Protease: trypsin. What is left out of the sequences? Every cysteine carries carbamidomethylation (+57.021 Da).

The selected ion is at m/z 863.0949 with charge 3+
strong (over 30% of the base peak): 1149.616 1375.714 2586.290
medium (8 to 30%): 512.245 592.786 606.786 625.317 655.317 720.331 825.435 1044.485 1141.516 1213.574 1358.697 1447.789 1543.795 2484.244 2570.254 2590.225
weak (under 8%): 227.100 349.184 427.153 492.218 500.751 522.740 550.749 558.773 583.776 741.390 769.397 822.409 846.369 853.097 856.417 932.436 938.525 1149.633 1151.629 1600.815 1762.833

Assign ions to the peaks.
1375.714 -> y12, 1141.516 -> b10, 606.786 -> b11^2, 1543.795 -> y14, 825.435 -> y7, 1358.697 -> y12-17, 1044.485 -> b9, 655.317 -> b12^2, 625.317 -> y5, 512.245 -> y4, 522.740 -> b9^2, 1762.833 -> b16, 1600.815 -> y15, 227.100 -> internal-PE, 856.417 -> b7, 1149.633 -> y10, 741.390 -> b6, 349.184 -> y3, 932.436 -> b17^2, 938.525 -> y8

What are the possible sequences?
FLHTLEDMGPAPEPNLTVLYSSR, almost certain